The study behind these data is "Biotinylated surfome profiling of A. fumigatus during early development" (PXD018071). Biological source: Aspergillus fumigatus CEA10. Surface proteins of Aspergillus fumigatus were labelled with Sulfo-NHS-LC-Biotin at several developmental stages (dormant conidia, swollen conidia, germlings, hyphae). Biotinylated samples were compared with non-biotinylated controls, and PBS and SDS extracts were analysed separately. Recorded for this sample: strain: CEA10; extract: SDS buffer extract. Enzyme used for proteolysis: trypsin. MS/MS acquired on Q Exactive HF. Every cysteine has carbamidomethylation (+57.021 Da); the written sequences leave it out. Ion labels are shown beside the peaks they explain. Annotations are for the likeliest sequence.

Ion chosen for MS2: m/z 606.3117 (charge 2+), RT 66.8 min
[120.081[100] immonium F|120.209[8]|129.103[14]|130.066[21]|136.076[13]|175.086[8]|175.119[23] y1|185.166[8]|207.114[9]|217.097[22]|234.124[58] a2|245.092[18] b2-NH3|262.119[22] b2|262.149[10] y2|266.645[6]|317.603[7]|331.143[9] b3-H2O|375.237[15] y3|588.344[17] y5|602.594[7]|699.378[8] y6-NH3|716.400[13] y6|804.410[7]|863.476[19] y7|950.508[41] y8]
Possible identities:
1. NFSFQNVISR - 99%
Modifications: none
Monoisotopic mass: 1210.6095 Da
Precursor mass error: -0.5 ppm
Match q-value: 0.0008
Organism: Aspergillus fumigatus
Order not shown by the fragments: N1-F2, N6-V7